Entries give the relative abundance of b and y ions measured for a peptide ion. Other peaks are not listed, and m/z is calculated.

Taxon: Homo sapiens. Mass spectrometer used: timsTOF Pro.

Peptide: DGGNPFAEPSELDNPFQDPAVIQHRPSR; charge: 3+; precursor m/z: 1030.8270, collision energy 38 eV
344.120: 46.07 <b4>
359.204: 46.07 <y3>
441.173: 40.19 <b5>
447.257: 44.12 <y7++>
580.836: 100.00 <y10++>
588.241: 86.28 <b6>
638.349: 58.84 <y11++>
659.278: 23.54 <b7>
702.379: 21.57 <y12++>
780.422: 24.51 <y6>
788.321: 65.67 <b8>
824.439: 95.12 <y14++>
881.461: 47.07 <y15++>
938.974: 50.00 <y16++>
995.516: 26.46 <y17++>
1103.554: 35.30 <y19++>
1152.080: 46.07 <y20++>
1160.665: 23.54 <y10>
1216.601: 56.88 <y21++>
1252.120: 68.60 <y22++>
1325.654: 48.05 <y23++>
1374.180: 24.51 <y24++>

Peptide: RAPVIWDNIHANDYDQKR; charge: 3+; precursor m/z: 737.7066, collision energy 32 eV
228.146: 40.28 <b2>
355.185: 76.37 <y5++>
419.732: 47.22 <b7++>
431.272: 68.07 <y3>
537.351: 40.28 <b5>
546.299: 87.50 <y4>
573.768: 87.50 <y9++>
601.825: 95.85 <b10++>
637.344: 36.11 <b11++>
687.331: 84.72 <y11++>
709.363: 13.89 <y5>
723.430: 30.57 <b6>
751.879: 59.72 <b13++>
838.457: 47.22 <b7>
890.924: 69.43 <b15++>
938.433: 29.17 <y7>
952.500: 27.78 <b8>
954.953: 70.85 <b16++>
1009.470: 16.66 <y8>
1065.584: 100.00 <b9>
1146.529: 15.28 <y9>

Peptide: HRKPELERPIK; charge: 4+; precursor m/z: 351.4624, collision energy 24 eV
211.635: 98.19 <b3++>
324.682: 100.00 <b5++>
357.250: 20.91 <y3>
381.224: 25.46 <b6++>
422.262: 10.00 <b3>
442.764: 23.63 <y7++>
491.290: 45.46 <y8++>
513.351: 30.00 <y4>
519.315: 41.82 <b4>
523.796: 60.01 <b8++>
572.323: 43.63 <b9++>
642.393: 65.48 <y5>
648.358: 29.10 <b5>
755.477: 18.18 <y6>
761.442: 14.55 <b6>
884.520: 69.09 <y7>
1109.668: 20.00 <y9>

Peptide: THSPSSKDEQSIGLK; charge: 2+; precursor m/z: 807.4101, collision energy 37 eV
239.114: 100.00 <b2>
317.218: 66.26 <y3>
326.146: 93.02 <b3>
430.302: 15.11 <y4>
510.231: 12.79 <b5>
517.334: 12.79 <y5>
725.358: 68.60 <b7>
774.436: 79.05 <y7>
840.385: 50.00 <b8>
889.463: 53.47 <y8>
1017.557: 54.64 <y9>
1097.486: 59.33 <b10>
1104.589: 11.63 <y10>
1184.518: 24.41 <b11>
1191.622: 48.83 <y11>
1288.674: 56.98 <y12>
1375.706: 38.38 <y13>

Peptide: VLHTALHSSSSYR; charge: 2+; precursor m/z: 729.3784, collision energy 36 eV
338.182: 100.00 <y2>
350.219: 68.41 <b3>
425.214: 68.41 <y3>
451.266: 90.77 <b4>
522.303: 98.68 <b5>
599.278: 43.43 <y5>
635.388: 43.43 <b6>
686.310: 65.77 <y6>
772.446: 30.27 <b7>
823.369: 32.89 <y7>
936.453: 47.36 <y8>
1007.490: 48.68 <y9>
1108.538: 27.64 <y10>
1245.597: 13.16 <y11>

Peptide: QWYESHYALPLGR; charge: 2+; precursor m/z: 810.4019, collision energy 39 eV
315.145: 32.98 <b2>
345.224: 24.66 <y3>
442.277: 100.00 <y4>
555.361: 32.64 <y5>
607.251: 15.62 <b4>
626.398: 24.30 <y6>
789.462: 30.91 <y7>
831.342: 9.72 <b6>
926.521: 19.09 <y8>
994.405: 7.29 <b7>
1013.553: 7.64 <y9>
1065.443: 16.32 <b8>
1142.595: 8.68 <y10>
1178.526: 10.07 <b9>
1305.659: 8.33 <y11>

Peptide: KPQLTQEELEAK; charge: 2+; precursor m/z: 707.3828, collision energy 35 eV
347.193: 50.98 <y3>
354.214: 100.00 <b3>
460.277: 50.98 <y4>
467.298: 19.60 <b4>
589.319: 72.56 <y5>
696.404: 96.09 <b6>
825.446: 19.60 <b7>
846.420: 39.21 <y7>
947.468: 45.09 <y8>
954.489: 19.60 <b8>
1060.552: 19.60 <y9>
1067.573: 47.07 <b9>
1196.616: 21.57 <b10>
1267.653: 50.98 <b11>
1285.663: 19.60 <y11>

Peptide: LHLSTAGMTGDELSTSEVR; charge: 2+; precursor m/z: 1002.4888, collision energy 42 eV
251.150: 96.97 <b2>
451.266: 74.22 <b4>
490.262: 83.35 <y4>
552.314: 83.35 <b5>
591.310: 66.65 <y5>
623.351: 39.40 <b6>
678.342: 31.81 <y6>
811.413: 68.16 <b8>
1092.517: 56.05 <y10>
1381.626: 100.00 <y13>

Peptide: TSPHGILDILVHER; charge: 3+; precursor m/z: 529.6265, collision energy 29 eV
221.114: 30.30 <y3++>
270.648: 41.14 <y4++>
286.140: 15.59 <b3>
304.162: 16.02 <y2>
327.190: 34.20 <y5++>
383.732: 23.80 <y6++>
423.199: 55.42 <b4>
441.220: 77.05 <y3>
441.246: 22.95 <y7++>
480.220: 4.33 <b5>
497.788: 41.14 <y8++>
524.295: 22.08 <b10++>
540.289: 100.00 <y4>
582.840: 39.82 <y10++>
593.304: 19.04 <b6>
651.370: 46.31 <y11++>
653.373: 51.51 <y5>
699.896: 31.18 <y12++>
706.388: 10.82 <b7>
766.457: 25.10 <y6>
821.415: 26.42 <b8>
881.484: 13.42 <y7>
934.499: 9.52 <b9>
994.568: 4.33 <y8>
1047.583: 4.76 <b10>
1164.674: 9.09 <y10>

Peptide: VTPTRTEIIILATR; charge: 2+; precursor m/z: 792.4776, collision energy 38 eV
347.204: 54.98 <y3>
460.288: 38.33 <y4>
555.325: 70.02 <b5>
686.456: 73.34 <y6>
785.415: 70.02 <b7>
799.540: 18.33 <y7>
898.499: 39.99 <b8>
1011.583: 100.00 <b9>
1029.630: 88.33 <y9>
1124.667: 41.67 <b10>

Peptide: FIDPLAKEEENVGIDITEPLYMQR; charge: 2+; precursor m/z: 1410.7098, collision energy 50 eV
434.218: 100.00 <y3>
657.361: 75.88 <b6>
807.418: 34.47 <y6>
1043.541: 37.94 <b9>
1150.593: 79.30 <y9>
1385.695: 41.38 <b12>

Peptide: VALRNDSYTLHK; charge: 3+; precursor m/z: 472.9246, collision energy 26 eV
284.172: 58.15 <y2>
440.298: 27.54 <b4>
498.303: 28.56 <y4>
567.289: 50.00 <y9++>
623.831: 20.41 <y10++>
635.831: 46.95 <b11++>
659.349: 100.00 <y11++>
661.367: 11.22 <y5>
669.368: 71.44 <b6>
756.400: 60.21 <b7>
919.463: 42.85 <b8>
977.469: 76.51 <y8>
1133.595: 40.82 <b10>